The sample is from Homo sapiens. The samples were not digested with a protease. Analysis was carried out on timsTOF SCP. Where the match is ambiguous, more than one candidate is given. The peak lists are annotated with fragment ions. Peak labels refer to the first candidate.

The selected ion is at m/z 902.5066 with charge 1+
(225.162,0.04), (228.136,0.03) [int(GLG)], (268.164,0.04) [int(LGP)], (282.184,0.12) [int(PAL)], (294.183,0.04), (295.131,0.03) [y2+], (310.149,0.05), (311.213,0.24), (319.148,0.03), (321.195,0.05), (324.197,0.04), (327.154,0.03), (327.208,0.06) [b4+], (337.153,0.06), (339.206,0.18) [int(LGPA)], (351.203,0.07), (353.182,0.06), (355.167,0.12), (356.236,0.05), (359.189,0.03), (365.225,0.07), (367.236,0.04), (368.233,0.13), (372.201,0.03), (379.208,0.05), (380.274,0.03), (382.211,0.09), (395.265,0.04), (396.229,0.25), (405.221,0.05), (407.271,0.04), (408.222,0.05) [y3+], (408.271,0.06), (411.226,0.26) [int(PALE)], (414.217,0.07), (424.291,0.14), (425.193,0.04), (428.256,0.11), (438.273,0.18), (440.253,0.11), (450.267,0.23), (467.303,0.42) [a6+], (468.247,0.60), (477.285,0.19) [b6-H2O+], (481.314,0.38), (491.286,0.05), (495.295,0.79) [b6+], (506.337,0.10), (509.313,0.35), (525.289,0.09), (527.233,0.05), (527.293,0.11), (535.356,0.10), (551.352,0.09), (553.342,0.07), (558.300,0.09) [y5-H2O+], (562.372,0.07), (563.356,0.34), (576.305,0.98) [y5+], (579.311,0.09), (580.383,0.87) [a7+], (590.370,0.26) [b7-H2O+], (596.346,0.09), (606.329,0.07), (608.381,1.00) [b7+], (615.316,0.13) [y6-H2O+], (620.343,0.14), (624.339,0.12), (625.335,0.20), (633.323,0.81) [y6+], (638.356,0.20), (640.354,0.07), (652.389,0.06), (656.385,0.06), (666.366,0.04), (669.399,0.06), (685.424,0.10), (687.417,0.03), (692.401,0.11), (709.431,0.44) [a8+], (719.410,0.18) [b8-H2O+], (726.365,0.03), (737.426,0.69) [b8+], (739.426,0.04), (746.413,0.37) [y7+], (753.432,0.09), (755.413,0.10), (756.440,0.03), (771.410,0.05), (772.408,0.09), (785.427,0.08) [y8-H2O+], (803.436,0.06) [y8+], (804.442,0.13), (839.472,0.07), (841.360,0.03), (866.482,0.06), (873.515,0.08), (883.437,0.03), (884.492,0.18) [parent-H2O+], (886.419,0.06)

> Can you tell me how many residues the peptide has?
Residues: 9.

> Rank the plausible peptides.
VGLGPALEF (prob. 99%)

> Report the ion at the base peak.
m/z 608.381 is identified as b7+, representing the first 7 residues (VGLGPAL), charge 1+.

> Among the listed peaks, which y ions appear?
y2, y3, y5, y6, y7 and y8.

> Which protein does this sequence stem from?
Bax inhibitor 1 (TMBIM6, P55061), residues 97 to 105.

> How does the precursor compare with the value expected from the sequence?
The m/z calculates to 902.4982, so the error is +9.3 ppm.